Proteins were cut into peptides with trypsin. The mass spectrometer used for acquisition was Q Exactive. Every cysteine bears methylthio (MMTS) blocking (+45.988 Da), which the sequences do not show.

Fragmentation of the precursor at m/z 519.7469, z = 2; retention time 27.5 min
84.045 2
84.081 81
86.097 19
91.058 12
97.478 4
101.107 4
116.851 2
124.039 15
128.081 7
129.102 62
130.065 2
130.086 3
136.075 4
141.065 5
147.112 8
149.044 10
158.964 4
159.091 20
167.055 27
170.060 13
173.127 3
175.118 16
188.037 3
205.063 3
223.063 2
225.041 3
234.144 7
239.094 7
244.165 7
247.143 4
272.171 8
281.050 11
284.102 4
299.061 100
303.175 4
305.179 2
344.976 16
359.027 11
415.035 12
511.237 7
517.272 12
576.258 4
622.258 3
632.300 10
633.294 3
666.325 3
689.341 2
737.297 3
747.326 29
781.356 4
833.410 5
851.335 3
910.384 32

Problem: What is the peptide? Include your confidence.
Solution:
1) KYDDENVR (99%)

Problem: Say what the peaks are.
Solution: 84.081 is immonium K-17, 910.384 is y7, 747.326 is y6, 175.118 is y1, 517.272 is y4, 632.300 is y5, 511.237 is precursor-17(2+), 101.107 is a1, 136.075 is immonium Y, 84.045 is immonium E-18

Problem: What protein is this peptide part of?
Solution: General negative regulator of transcription subunit 4 (MOT2, P34909), residues 80 to 87.

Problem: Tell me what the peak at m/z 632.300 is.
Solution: The identity of the m/z 632.300 peak is y5: the last 5 residues (DENVR), charge 1+.

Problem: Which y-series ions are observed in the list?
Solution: y1, y4, y5, y6 and y7.

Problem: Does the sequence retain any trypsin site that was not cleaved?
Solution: 1: after K1.